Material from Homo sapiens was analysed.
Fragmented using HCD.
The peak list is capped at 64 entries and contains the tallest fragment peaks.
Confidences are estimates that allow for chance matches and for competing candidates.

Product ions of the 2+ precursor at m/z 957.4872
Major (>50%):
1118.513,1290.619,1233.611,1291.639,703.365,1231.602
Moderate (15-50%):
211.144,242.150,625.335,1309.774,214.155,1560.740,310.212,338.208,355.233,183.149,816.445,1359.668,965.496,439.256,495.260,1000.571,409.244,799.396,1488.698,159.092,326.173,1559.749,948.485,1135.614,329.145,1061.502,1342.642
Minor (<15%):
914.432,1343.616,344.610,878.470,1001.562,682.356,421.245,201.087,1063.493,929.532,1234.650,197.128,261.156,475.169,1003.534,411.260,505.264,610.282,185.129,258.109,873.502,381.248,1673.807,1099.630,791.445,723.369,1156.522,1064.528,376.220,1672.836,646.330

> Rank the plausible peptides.
QLLAEQLGFDFFEASAK (0.99)

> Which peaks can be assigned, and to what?
a2: 214.155
b2: 242.150
AEQ internal: 329.145
b3-NH3: 338.208
b3: 355.233
y4: 376.220
b4-NH3: 409.244
y5: 505.264
y7: 799.396
y8: 914.432
precursor-H2O 2+: 948.485
y9: 1061.502
y10: 1118.513
y11: 1231.602
y12-NH3: 1342.642
y12: 1359.668
y13: 1488.698
y14: 1559.749
y14 isotope: 1560.740
y15: 1672.836

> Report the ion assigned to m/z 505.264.
m/z 505.264: y5, the last 5 residues (EASAK), charge 1+.

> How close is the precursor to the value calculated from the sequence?
Calculation gives m/z 957.4858, hence an error of +1.4 ppm.

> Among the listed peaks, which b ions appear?
b2 and b3.